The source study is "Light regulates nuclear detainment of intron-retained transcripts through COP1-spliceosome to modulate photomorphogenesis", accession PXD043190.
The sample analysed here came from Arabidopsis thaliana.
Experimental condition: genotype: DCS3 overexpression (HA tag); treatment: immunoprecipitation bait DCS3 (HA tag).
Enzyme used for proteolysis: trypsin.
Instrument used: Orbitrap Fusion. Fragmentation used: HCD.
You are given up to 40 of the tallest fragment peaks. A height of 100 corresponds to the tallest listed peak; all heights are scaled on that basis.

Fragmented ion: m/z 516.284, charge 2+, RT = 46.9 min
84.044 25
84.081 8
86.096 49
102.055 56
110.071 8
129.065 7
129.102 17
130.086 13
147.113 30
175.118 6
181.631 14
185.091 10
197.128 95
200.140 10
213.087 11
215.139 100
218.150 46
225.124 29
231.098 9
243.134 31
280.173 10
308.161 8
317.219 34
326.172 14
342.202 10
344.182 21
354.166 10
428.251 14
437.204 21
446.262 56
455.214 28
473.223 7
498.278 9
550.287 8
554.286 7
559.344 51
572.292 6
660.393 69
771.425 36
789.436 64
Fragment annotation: 147.113 y1 | 218.150 y2 | 317.219 y3 | 446.262 y4 | 559.344 y5 | 280.173 y5++ | 660.393 y6 | 789.436 y7 | 243.134 b2 | 473.223 b4 | 129.102 y1-H2O | 130.086 y1-NH3 | 200.140 y2-H2O | 428.251 y4-H2O | 771.425 y7-H2O | 225.124 b2-H2O | 354.166 b3-H2O | 455.214 b4-H2O | 102.055 a1 | 215.139 a2 | 344.182 a3 | 213.087 int. ET-H2O | 231.098 int. ET | 342.202 int. LEV | 84.044 imm. E-H2O | 84.081 imm. K-NH3 | 86.096 imm. L/I
Best match: ELETLEVAK
Probability correct: 0.99
Other contenders: none
Modified residues: none
Chemical formula: C45H78N10O17
Intensity explained: 80%
Backbone bonds with an ion: 7 of 8
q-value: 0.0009
Order taken from the database: E1-L2